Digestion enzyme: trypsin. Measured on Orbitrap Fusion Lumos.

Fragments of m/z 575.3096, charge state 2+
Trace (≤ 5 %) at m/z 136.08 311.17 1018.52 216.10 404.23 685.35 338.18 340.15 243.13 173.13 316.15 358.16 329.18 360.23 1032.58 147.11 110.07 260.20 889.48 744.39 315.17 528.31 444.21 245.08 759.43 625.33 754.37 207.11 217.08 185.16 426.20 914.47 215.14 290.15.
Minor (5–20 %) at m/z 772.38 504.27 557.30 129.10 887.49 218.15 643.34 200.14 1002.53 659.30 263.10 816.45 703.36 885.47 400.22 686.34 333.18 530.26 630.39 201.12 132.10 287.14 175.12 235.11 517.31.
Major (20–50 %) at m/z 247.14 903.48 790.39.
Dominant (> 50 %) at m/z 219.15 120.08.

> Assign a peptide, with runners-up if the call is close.
FVLSQAKDEL
Probability: 0.99

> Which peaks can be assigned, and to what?
- 219.15: a2
- 120.08: Imm-F
- 247.14: b2
- 903.48: y8
- 790.39: y7
- 772.38: y7-H2O
- 504.27: y4
- 557.30: y5-H2O
- 200.14: int. AK
- 703.36: y6
- 885.47: y8-H2O
- 400.22: int. LSQA
- 686.34: y6-NH3
- 201.12: int. LS
- 132.10: y1
- 287.14: int. SQA
- 311.17: int. LSQ-H2O
- 1018.52: b9
- 216.10: int. SQ
- 685.35: y6-H2O
- 243.13: y2-H2O
- 173.13: int. LS-CO
- 358.16: y3-H2O
- 329.18: int. LSQ
- 360.23: b3
- 889.48: b8
- 315.17: int. AKD
- 444.21: int. AKDE
- 245.08: int. DE
- 217.08: int. DE-CO
Probable co-eluting peptide: FDAGELITQR [z=2] - y1 175.12, b2 263.10, y3 404.23, y4 517.31, y5 630.39, y7 816.45, y8 887.49